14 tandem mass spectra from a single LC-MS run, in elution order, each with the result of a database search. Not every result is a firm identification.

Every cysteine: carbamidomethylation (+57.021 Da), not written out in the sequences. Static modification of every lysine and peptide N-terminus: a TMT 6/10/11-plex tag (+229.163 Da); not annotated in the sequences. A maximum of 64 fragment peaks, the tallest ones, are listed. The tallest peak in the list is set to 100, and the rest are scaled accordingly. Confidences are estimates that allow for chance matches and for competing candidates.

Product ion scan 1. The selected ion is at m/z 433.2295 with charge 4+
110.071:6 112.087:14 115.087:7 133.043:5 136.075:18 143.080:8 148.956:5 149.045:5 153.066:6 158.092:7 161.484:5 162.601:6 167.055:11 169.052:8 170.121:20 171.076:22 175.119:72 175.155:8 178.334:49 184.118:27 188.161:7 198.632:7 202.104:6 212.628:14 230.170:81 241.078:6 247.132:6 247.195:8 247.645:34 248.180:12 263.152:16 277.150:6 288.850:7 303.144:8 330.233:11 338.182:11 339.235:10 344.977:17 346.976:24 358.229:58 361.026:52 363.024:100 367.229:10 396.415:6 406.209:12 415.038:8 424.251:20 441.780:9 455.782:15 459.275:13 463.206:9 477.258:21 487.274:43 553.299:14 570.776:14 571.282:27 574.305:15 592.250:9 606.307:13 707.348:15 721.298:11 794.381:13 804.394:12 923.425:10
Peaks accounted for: immonium H = 110.071; immonium R-NH3 = 112.087; immonium C(cam) = 133.043; y(1)-NH3 = 158.092; y(1) = 175.119; b(1)^2+ = 184.118; b(2)^2+ = 212.628; tag ion = 230.170; b(3)^2+ = 277.150; a(1) = 339.235; b(1) = 367.229; b(2) = 424.251; b(4)^2+ = 455.782; y(3) = 463.206; b(3) = 553.299; y(4) = 592.250; y(5) = 721.298
Assignment: HGEKVEECQR, strong, 90%
From protein: Plectin (PLEC, Q15149)

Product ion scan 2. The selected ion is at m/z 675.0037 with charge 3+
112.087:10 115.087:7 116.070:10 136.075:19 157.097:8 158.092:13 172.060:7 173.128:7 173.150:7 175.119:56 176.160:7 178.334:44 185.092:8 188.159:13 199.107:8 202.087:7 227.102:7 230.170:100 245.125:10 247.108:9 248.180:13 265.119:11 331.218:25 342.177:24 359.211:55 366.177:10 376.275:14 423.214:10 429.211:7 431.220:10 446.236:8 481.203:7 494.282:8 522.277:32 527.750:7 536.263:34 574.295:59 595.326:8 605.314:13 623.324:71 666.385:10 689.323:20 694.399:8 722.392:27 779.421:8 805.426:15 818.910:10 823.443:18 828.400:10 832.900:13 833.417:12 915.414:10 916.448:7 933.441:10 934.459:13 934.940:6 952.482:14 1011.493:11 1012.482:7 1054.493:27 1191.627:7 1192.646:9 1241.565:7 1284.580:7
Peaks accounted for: immonium R-NH3 = 112.087; immonium Y = 136.075; SP-CO internal = 157.097; y(1)-NH3 = 158.092; y(1) = 175.119; SP internal = 185.092; EP-CO internal = 199.107; EP internal = 227.102; tag ion = 230.170; y(2)-NH3 = 245.125; YT-H2O internal = 247.108; YT internal = 265.119; a(1) = 331.218; y(3)-NH3 = 342.177; b(1) = 359.211; y(8)^2+ = 423.214; y(4)-NH3 = 429.211; y(4) = 446.236; a(2) = 494.282; b(2) = 522.277; y(10)-NH3^2+ = 527.750; y(10)^2+ = 536.263; y(6) = 574.295; a(3) = 595.326; b(3)-H2O = 605.314; b(3) = 623.324; y(7) = 689.323; a(4) = 694.399; b(4) = 722.392; b(5)-H2O = 805.426; b(5) = 823.443; y(8)-NH3 = 828.400; b(13)^2+ = 832.900; b(6) = 952.482; y(10)-NH3 = 1054.493; y(12)-NH3 = 1284.580
Assignment: EYTVTEPERDGASPSR, very strong, 99%
From protein: Nidogen-1 (NID1, P14543)

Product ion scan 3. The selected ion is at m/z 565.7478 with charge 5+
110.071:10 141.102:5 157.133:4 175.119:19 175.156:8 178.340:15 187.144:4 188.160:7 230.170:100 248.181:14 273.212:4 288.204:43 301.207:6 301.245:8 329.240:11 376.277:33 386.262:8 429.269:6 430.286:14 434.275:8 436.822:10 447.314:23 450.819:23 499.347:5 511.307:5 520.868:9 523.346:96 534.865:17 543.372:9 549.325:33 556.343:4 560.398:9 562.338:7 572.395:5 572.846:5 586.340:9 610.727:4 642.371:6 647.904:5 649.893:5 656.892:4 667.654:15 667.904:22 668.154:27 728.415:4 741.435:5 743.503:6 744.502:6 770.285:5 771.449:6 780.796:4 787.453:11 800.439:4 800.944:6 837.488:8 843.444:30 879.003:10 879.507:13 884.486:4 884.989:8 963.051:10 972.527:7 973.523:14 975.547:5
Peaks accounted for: tag ion = 230.170; a(1) = 301.245; b(1) = 329.240; y(1) = 376.277; b(2) = 430.286; y(7)^3+ = 434.275; y(2) = 447.314; b(4)^2+ = 450.819; b(5)^2+ = 499.347; b(6)^2+ = 534.865; b(3) = 543.372; y(3) = 562.338; TIK internal = 572.395; y(11)^3+ = 586.340; y(13)^3+ = 642.371; y(5) = 787.453; y(11)^2+ = 879.003; y(11)^2+ isotope = 879.507; y(13)^2+ = 963.051
Assignment: VTIKPAPETEKRPQDAK, very strong, 99%
From protein: Complement C3 (C3, P01024)

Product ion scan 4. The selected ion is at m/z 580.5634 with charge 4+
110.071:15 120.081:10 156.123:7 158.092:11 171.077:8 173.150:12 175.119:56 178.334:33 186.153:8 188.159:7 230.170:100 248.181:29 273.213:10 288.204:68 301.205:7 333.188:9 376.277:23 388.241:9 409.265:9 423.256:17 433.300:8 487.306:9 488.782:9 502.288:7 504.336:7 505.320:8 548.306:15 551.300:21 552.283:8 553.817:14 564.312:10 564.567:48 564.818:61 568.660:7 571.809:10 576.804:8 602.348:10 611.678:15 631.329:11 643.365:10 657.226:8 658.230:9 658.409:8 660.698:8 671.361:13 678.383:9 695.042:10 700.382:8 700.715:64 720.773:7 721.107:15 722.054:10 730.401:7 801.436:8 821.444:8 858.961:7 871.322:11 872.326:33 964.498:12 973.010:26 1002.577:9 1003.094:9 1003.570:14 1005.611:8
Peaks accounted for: immonium F = 120.081; y(1)-NH3 = 158.092; y(1) = 175.119; tag ion = 230.170; b(3)^2+ = 423.256; b(4)^2+ = 488.782; y(4) = 552.283; precursor-CH4SO^4+ = 564.567; precursor-CH4SO^4+ isotope = 564.818
Assignment: EKEMASM(+15.99)KEEFTR, moderate, 80%; else EKEM(+15.99)ASMKEEFTR, very weak, 10%
The fragments leave the site open.
From protein: Myosin-7 (MYH7, P12883)

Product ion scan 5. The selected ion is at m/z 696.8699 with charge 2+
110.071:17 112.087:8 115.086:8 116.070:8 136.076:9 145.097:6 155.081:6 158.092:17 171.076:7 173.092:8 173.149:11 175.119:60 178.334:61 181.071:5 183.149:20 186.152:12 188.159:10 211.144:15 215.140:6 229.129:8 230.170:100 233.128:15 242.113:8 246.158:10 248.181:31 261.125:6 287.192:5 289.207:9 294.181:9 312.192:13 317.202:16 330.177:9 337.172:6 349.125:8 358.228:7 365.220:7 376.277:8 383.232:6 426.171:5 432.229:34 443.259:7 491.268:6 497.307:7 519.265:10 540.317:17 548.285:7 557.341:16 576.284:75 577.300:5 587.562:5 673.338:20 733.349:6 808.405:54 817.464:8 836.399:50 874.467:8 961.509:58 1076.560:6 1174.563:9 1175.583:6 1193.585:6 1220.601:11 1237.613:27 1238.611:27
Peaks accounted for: immonium R-NH3 = 112.087; immonium Y = 136.076; TA-CO internal = 145.097; GP internal = 155.081; y(1)-NH3 = 158.092; TA internal = 173.092; y(1) = 175.119; PL-CO internal = 183.149; PL internal = 211.144; LT internal = 215.140; y(2)-NH3 = 229.129; tag ion = 230.170; PY-CO internal = 233.128; SGP internal = 242.113; y(2) = 246.158; PY internal = 261.125; a(1) = 289.207; PLT-H2O internal = 294.181; PLT internal = 312.192; b(1) = 317.202; y(3)-NH3 = 330.177; PLTA internal = 383.232; b(2) = 432.229; y(4)-NH3 = 443.259; a(3) = 491.268; b(3) = 519.265; y(5)-NH3 = 540.317; a(4) = 548.285; y(5) = 557.341; b(4) = 576.284; b(5) = 673.338; a(6) = 808.405; y(7) = 817.464; b(6) = 836.399; y(8) = 874.467; y(9) = 961.509
Assignment: SDSGPYPLTAR, very strong, 99%
From protein: Titin (TTN, Q8WZ42)

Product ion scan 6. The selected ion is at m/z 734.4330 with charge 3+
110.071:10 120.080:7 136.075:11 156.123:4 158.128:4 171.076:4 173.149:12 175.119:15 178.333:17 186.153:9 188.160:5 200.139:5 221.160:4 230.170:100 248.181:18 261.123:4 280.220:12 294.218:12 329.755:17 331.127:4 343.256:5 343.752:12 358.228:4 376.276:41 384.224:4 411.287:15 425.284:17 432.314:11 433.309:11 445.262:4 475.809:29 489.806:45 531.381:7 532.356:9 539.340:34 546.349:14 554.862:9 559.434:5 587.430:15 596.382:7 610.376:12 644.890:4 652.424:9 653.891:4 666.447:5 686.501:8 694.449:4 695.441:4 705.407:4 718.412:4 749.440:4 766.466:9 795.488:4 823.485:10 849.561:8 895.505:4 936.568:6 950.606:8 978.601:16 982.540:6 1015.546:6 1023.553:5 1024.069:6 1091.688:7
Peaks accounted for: immonium Y = 136.075; tag ion = 230.170; b(1)^2+ = 294.218; SEN internal = 331.127; b(2)^2+ = 343.752; y(1) = 376.276; b(3)^2+ = 425.284; b(4)^2+ = 489.806; y(2) = 539.340; b(5)^2+ = 546.349; a(1) = 559.434; b(1) = 587.430; b(6)^2+ = 610.376; b(7)-H2O^2+ = 644.890; y(3) = 652.424; b(7)^2+ = 653.891; b(2) = 686.501; b(8)^2+ = 718.412; y(4)-NH3 = 749.440; y(4) = 766.466; b(3) = 849.561; y(5) = 895.505; a(4) = 950.606; b(4) = 978.601; y(6) = 982.540; b(5) = 1091.688
Assignment: KVYELQSENLYK, very strong, 99%
From protein: Nebulin (NEB, P20929)

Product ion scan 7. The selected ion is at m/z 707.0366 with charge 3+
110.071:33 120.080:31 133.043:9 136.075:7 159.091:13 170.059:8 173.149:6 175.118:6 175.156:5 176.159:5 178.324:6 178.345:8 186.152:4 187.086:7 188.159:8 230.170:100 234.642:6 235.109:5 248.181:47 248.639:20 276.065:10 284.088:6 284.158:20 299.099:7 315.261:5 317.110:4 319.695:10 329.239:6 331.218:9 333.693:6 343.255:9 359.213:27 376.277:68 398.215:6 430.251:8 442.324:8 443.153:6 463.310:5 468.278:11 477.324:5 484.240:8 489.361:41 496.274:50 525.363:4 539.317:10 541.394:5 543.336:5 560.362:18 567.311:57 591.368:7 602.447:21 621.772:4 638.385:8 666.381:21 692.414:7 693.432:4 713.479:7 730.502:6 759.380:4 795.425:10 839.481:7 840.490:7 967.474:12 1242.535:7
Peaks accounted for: immonium H = 110.071; immonium F = 120.080; immonium C(cam) = 133.043; tag ion = 230.170; b(2)^2+ = 248.639; DC internal = 276.065; b(3)^2+ = 284.158; a(1) = 331.218; b(4)^2+ = 333.693; b(1) = 359.213; y(1) = 376.277; b(5)^2+ = 398.215; a(2) = 468.278; b(7)^2+ = 484.240; y(2) = 489.361; b(2) = 496.274; a(3) = 539.317; b(3) = 567.311; y(3) = 602.447; b(9)^2+ = 621.772; a(4) = 638.385; b(4) = 666.381; y(4)-NH3 = 713.479; y(4) = 730.502; b(5) = 795.425; b(7) = 967.474; b(9) = 1242.535
Assignment: EHAVEGDCDFQLLK, very strong, 99%
From protein: Alpha-2-HS-glycoprotein (AHSG, P02765)

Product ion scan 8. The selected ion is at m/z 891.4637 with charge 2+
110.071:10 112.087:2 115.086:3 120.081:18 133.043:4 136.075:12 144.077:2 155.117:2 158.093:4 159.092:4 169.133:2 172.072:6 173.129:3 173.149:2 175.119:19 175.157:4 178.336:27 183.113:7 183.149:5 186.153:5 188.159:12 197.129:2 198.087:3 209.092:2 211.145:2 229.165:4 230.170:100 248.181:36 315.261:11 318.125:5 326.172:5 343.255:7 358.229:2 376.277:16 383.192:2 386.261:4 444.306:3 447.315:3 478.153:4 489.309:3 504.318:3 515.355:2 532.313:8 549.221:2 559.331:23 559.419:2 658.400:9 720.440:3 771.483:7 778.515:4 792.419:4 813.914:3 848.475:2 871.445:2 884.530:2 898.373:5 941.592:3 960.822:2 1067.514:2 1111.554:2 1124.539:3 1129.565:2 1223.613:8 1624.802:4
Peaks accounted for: immonium R-NH3 = 112.087; immonium F = 120.081; immonium C(cam) = 133.043; y(1)-NH3 = 158.093; y(1) = 175.119; tag ion = 230.170; a(1) = 315.261; y(2)-NH3 = 318.125; b(1) = 343.255; b(2) = 444.306; y(3)-NH3 = 478.153; b(3) = 559.331; b(4) = 658.400; b(5) = 771.483; y(7) = 898.373; b(7) = 941.592; y(9) = 1124.539; y(10) = 1223.613
Assignment: ITDVIIGFQACCR, very strong, 99%
From protein: Myosin-9 (MYH9, P35579)

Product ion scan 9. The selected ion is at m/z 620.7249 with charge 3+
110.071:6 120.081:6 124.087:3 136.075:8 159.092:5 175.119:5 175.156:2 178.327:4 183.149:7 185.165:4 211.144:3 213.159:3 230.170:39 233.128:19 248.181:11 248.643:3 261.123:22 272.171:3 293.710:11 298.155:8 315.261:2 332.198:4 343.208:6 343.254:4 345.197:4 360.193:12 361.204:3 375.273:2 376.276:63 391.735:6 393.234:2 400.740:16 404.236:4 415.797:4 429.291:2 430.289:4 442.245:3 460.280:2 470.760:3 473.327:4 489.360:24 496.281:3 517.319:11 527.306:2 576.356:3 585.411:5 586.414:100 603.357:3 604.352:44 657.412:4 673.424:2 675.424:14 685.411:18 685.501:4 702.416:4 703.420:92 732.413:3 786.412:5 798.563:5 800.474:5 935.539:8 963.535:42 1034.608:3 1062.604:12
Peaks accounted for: immonium Y = 136.075; PL-CO internal = 183.149; VI-CO internal = 185.165; PL internal = 211.144; VI internal = 213.159; tag ion = 230.170; PY-CO internal = 233.128; PY internal = 261.123; y(3)^2+ = 293.710; VPY internal = 360.193; y(1) = 376.276; b(2) = 404.236; y(2) = 489.360; b(3) = 517.319; a(4) = 576.356; y(3) = 586.414; b(4) = 604.352; a(5) = 675.424; b(5)-H2O = 685.411; b(5) = 703.420; y(5) = 798.563; b(6) = 800.474; a(7) = 935.539; b(7) = 963.535; a(8) = 1034.608; b(8) = 1062.604
Assignment: SSLSVPYVIVPLK, very strong, 99%
From protein: Complement C3 (C3, P01024)

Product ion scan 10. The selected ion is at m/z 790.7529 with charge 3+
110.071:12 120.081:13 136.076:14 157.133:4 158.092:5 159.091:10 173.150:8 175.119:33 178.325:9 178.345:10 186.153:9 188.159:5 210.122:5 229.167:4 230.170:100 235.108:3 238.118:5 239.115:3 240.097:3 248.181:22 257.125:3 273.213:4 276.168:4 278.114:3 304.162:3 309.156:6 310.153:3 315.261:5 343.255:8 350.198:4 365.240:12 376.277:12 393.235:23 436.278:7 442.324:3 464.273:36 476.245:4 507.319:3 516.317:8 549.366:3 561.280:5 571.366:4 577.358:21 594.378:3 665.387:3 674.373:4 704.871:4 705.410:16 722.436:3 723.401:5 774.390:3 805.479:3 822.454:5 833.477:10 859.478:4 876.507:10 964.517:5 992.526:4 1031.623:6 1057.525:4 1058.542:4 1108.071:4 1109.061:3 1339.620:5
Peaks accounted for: immonium Y = 136.076; y(1)-NH3 = 158.092; immonium W = 159.091; y(1) = 175.119; tag ion = 230.170; y(2) = 304.162; a(1) = 365.240; b(1) = 393.235; a(2) = 436.278; b(2) = 464.273; y(6)^2+ = 516.317; a(3) = 549.366; y(4) = 561.280; b(3) = 577.358; y(5) = 674.373; b(4) = 705.410; a(5) = 805.479; b(5) = 833.477; b(6) = 964.517; y(6) = 1031.623; b(9) = 1339.620
Assignment: YAIQQMMEDKLAWER, very strong, 99%
From protein: Myomesin-2 (MYOM2, P54296)

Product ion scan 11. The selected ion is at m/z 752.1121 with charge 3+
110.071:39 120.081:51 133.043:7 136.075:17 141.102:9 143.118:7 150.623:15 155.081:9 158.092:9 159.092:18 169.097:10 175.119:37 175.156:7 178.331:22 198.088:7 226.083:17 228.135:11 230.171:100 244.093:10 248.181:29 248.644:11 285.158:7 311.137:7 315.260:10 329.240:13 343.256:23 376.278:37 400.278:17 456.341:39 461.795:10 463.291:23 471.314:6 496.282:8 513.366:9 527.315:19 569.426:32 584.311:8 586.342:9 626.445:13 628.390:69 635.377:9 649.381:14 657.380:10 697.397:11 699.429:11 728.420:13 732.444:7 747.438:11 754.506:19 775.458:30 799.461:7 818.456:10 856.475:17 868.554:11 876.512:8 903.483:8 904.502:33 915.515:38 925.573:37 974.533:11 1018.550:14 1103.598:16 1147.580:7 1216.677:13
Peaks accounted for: immonium C(cam) = 133.043; y(1)-NH3 = 158.092; y(1) = 175.119; tag ion = 230.171; NGI internal = 285.158; a(1) = 315.260; b(1) = 343.256; b(2) = 456.341; b(3) = 569.426; b(4) = 626.445; b(5) = 754.506; y(7) = 818.456; b(6) = 868.554; y(8) = 915.515; b(7) = 925.573; y(10) = 1103.598; y(11) = 1216.677
Assignment: LIIGQNGILSTPAVSCIIR, very strong, 99%
From protein: Phosphoglucomutase-like protein 5 (PGM5, Q15124)
Apparently also in the isolation window: LNEAAAGLNQAATELVQASR [z=3] - b(3) = 586.342; b(4) = 657.380; b(5) = 728.420; b(6) = 799.461; b(7) = 856.475; y(9) = 974.533

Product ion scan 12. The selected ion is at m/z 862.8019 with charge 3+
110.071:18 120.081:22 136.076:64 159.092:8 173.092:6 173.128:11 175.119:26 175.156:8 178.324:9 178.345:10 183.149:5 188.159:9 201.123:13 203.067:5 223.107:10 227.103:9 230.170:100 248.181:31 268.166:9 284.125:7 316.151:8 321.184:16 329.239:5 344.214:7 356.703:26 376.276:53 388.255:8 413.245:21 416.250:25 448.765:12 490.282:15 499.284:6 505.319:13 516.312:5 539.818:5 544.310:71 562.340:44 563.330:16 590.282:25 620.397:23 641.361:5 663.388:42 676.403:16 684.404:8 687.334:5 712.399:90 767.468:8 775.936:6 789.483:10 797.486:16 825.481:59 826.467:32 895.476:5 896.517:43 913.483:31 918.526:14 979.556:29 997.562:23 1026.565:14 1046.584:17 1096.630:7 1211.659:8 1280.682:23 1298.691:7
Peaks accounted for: immonium Y = 136.076; immonium W = 159.092; AT internal = 173.092; TV-CO internal = 173.128; TV internal = 201.123; DS internal = 203.067; tag ion = 230.170; TVD internal = 316.151; y(1) = 376.276; a(1) = 388.255; b(1) = 416.250; y(2) = 505.319; a(2) = 516.312; b(2) = 544.310; y(3) = 562.340; b(3) = 641.361; y(4) = 663.388; a(4) = 684.404; b(4) = 712.399; a(5) = 797.486; b(5) = 825.481; y(6)-H2O = 895.476; b(6) = 896.517; y(6) = 913.483; b(7)-H2O = 979.556; b(7) = 997.562; y(7) = 1026.565; b(8) = 1096.630; b(9) = 1211.659; b(10)-H2O = 1280.682; b(10) = 1298.691
Assignment: WQPAIATVDSYVISYTGEK, very strong, 99%
From protein: Tenascin (TNC, P24821)

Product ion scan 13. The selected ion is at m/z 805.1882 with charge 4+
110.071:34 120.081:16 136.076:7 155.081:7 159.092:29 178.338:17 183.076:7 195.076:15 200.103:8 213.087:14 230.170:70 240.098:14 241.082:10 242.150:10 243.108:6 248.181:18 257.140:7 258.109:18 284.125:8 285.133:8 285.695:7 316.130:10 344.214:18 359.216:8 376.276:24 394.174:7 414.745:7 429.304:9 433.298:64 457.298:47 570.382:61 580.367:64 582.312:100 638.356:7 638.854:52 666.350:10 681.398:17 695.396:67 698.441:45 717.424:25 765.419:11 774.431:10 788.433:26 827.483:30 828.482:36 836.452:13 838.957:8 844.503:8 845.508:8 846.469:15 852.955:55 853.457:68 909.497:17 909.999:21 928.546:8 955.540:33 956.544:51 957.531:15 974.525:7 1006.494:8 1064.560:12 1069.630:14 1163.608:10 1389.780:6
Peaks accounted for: immonium H = 110.071; immonium F = 120.081; immonium W = 159.092; QA internal = 200.103; tag ion = 230.170; QE-H2O internal = 240.098; NQ internal = 243.108; HF-CO internal = 257.140; QE internal = 258.109; HF internal = 285.133; WE internal = 316.130; y(4)^2+ = 359.216; y(1) = 376.276; y(2) = 433.298; y(3) = 580.367; b(7)^2+ = 582.312; b(8)^2+ = 638.854; b(9)^2+ = 695.396; y(4) = 717.424; b(10)^2+ = 788.433; y(5) = 846.469; b(11)^2+ = 852.955; b(11)^2+ isotope = 853.457; b(12)^2+ = 909.497; b(12)^2+ isotope = 909.999; b(13)-NH3^2+ = 957.531; y(6) = 974.525; b(7) = 1163.608; b(9) = 1389.780
Assignment: SMGGKEDLIWELLNQAQEHFGK, very strong, 99%
From protein: Serotransferrin (TF, P02787)

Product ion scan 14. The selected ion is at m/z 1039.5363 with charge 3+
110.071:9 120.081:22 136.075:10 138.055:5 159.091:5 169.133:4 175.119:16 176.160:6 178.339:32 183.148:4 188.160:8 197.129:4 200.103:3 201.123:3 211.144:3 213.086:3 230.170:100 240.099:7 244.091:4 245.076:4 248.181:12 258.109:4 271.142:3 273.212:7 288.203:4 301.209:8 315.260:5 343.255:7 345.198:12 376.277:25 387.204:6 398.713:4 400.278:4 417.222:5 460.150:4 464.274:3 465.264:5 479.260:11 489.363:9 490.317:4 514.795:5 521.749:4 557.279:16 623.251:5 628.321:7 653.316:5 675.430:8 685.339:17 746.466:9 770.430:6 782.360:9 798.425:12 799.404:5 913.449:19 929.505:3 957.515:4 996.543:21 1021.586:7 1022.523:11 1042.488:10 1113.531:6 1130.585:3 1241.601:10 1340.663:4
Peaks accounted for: immonium F = 120.081; tag ion = 230.170; AGE-H2O internal = 240.099; AGE internal = 258.109; AQA internal = 271.142; b(1) = 345.198; y(1) = 376.277; y(2) = 489.363; b(3) = 557.279; b(4) = 628.321; y(4) = 675.430; b(5) = 685.339; y(5) = 746.466; a(6) = 770.430; b(6) = 798.425; b(7) = 913.449; y(15)-H2O^2+ = 929.505; y(7) = 1021.586; b(8) = 1042.488; b(9) = 1113.531; b(10) = 1241.601; b(11) = 1340.663
Assignment: DPDAGIDEAQVEQDAQALFQAGELK, very strong, 99%
From protein: Annexin A5 (ANXA5, P08758)

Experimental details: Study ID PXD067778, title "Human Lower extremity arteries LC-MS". Organism: Homo sapiens. The study screens proteins in lower extremity arteries from patients with type 2 diabetes and from non-diabetic controls to find therapeutic targets for diabetic vascular complications. Three diabetic and three control artery samples, obtained at amputation, were labelled with a 6-plex TMT and measured together in repeated injections. Experimental condition: material: lower extremity artery. Digested with trypsin. Instrument: TripleTOF 5600, HCD.